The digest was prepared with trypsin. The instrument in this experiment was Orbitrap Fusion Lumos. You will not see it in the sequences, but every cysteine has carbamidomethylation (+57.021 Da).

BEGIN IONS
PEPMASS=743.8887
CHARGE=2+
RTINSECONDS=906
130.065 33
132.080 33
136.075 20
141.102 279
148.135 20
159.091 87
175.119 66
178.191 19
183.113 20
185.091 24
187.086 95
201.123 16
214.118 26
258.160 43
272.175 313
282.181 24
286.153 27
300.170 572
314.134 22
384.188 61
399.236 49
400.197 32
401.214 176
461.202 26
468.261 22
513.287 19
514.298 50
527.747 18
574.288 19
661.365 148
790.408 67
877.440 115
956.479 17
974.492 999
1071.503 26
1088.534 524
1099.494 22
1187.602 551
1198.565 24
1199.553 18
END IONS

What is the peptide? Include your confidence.
* LWVNPSEFLPER	very high, 99%

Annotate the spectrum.
159.09  imm W
175.12  y1
185.09  internal PS
214.12  internal VN
272.18  a2
286.15  y2-H2O
300.17  b2
314.13  internal PSE
384.19  y3-NH3
399.24  b3
400.20  internal WVN
401.21  y3
461.20  internal PSEF
514.30  y4
574.29  internal PSEFL
661.37  y5
790.41  y6
877.44  y7
956.48  y8-H2O
974.49  y8
1071.50  y9-NH3
1088.53  y9
1187.60  y10

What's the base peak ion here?
The peak at m/z 974.492 comes from y8, that is, the last 8 residues (PSEFLPER), charge 1+.